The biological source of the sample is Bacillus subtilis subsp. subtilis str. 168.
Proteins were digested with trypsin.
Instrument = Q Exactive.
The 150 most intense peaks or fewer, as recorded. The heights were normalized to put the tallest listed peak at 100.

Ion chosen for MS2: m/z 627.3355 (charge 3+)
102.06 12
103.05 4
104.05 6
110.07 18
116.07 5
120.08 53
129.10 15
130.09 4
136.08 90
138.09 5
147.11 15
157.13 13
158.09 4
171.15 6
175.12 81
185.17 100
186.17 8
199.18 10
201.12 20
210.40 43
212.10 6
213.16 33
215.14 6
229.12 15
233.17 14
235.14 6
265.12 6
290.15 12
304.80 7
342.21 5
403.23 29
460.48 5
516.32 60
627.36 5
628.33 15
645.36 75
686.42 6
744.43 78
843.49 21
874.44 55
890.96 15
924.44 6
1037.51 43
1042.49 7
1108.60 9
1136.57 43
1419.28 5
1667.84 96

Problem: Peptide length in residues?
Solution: The peptide has 15 residues.

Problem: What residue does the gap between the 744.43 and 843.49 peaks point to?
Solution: Observed 99.06, residue mass 99.07, matched to valine (V).

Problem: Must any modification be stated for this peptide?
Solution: None.

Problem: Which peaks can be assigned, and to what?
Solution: 175.12 is y1+ | 290.15 is y2+ | 403.23 is y3+ | 516.32 is y4+ | 645.36 is y5+ | 744.43 is y6+ | 843.49 is y7+ | 1667.84 is y13+ | 890.96 is y14++ | 213.16 is b2+ | 874.44 is b7+ | 1037.51 is b8+ | 1136.57 is b9+ | 158.09 is y1-NH3+ | 185.17 is a2+ | 201.12 is int VE-CO | 229.12 is int VE | 102.06 is immonium E | 120.08 is immonium F | 136.08 is immonium Y | 186.17 is a2+ 13C

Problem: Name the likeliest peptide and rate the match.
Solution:
1) VLFDRNEYVVELIDR, 0.99

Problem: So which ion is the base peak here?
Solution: For m/z 185.17, the assignment is a2+: the first 2 residues (VL), charge 1+, minus CO.